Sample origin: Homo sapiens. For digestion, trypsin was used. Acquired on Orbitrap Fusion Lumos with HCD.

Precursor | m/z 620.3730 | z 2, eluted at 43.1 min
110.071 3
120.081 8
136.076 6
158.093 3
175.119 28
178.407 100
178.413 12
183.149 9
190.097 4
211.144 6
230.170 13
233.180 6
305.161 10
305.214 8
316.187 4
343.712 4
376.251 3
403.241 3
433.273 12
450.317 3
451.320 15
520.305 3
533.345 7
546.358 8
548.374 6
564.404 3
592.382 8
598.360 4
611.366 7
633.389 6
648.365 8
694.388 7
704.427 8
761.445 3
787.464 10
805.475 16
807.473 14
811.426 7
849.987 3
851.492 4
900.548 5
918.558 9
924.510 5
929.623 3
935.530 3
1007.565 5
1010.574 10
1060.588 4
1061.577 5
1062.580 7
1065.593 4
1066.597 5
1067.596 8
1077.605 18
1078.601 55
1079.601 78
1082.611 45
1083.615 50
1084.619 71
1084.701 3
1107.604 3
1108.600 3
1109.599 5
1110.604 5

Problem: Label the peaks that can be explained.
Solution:
175.119	y1 +R
694.388	y6
807.473	y7 +L
433.273	b1 +[TMTpro]-Q
546.358	b2 +L
633.389	b3 +S
704.427	b4 +A
805.475	b5 +T
918.558	b6 +I
158.093	y1-NH3
305.161	y2-NH3
787.464	b5-H2O
900.548	b6-H2O
611.366	parent-H2O++
120.081	immonium F
305.214	intact tag

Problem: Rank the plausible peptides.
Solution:
* [TMTpro]-QLSATIFR: very strong, 99%

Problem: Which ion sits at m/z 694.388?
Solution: m/z: 694.388 | Ion: y6 | Description: the last 6 residues (SATIFR), charge 1+

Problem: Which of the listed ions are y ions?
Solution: y1, y6 and y7.

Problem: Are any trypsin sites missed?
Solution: There are none.

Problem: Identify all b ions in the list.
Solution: b1, b2, b3, b4, b5 and b6.